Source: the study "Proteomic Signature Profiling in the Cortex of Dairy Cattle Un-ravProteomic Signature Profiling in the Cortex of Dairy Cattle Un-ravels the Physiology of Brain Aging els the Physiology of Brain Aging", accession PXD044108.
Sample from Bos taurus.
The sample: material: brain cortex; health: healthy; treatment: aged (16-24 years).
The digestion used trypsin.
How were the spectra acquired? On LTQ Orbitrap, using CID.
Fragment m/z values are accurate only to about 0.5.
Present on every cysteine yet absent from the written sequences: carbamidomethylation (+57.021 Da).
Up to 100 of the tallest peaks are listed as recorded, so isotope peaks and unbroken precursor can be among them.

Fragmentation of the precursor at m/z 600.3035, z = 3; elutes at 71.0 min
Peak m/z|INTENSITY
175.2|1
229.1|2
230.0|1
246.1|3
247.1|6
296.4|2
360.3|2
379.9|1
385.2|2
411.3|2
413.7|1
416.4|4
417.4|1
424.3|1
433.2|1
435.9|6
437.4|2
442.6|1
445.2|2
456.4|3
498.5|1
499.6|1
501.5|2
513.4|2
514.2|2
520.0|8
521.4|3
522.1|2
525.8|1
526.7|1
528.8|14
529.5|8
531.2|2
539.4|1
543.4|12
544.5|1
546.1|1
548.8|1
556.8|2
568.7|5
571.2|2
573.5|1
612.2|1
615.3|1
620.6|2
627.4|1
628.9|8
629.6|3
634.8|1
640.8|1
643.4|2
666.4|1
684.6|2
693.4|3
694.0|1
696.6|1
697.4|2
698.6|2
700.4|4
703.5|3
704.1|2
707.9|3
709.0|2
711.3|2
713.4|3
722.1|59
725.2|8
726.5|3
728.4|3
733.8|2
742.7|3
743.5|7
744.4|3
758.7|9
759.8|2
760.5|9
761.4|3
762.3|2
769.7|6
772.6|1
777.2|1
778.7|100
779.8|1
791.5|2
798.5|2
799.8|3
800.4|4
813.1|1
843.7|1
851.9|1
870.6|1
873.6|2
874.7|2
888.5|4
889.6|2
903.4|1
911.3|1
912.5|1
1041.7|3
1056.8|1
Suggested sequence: TVAIETQPAQGDGDAVAR
Match confidence: confident, 99%
Mods: none | Formula: C74H123N23O29 | Theoretical neutral mass: 1797.8857 Da | Error: +1.6 ppm | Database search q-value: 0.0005 | Protein match: Microtubule associated protein 6 (MAP6, E1B919) | Protein positions: 58-75 | Protein's organism: Bos taurus
Explained peaks: 528.8: y11++, 760.5: y8, 888.5: y9, 416.4: y4, 726.5: b7-NH3, 707.9: y14++, 761.4: y8 isotope, 703.5: y7, 456.4: b9++, 643.4: y13++, 889.6: y9 isotope, 417.4: y4 isotope